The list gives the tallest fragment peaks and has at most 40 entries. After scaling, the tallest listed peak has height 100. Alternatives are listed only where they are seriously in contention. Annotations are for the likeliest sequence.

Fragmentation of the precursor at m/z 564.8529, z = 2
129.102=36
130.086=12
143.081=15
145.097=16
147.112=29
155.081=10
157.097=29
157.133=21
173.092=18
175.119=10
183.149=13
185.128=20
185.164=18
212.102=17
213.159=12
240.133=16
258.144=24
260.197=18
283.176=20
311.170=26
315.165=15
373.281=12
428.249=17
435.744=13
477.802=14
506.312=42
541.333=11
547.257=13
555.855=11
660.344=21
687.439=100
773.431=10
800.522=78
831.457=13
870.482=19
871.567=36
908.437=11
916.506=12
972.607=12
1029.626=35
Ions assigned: y1 +K 147.112; y2 +L 260.197; y3 +L 373.281; y6 +SNL 687.439; y7 +I 800.522; y8 +A 871.567; y9 +T 972.607; y10 +G 1029.626; b2 +VG 157.097; b3 +T 258.144; y1-NH3 130.086; y9-H2O++ 477.802; y10-H2O++ 506.312; b3-H2O 240.133; b4-H2O 311.170; a2 129.102; internal TA-CO 145.097; internal TA-H2O 155.081; internal AI-CO 157.133; internal TA 173.092; internal AI 185.128; internal ISN 315.165; internal ISNL 428.249
Proposed peptide: VGTAISNLLLK - 99%
Modified residues: none
Theoretical neutral mass: 1127.6914 Da
Precursor error: -0.1 ppm
Share of listed intensity explained: 73%
Bonds covered: 8 of 10
Residues the ladder does not order: S6-L8

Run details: Taxonomy: Marchantia polymorpha. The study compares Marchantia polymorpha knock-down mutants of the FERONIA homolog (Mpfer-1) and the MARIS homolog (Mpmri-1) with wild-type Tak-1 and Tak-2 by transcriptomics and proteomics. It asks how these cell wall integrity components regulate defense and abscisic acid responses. Proteins were cut into peptides with trypsin. Setup: Q Exactive Plus, HCD.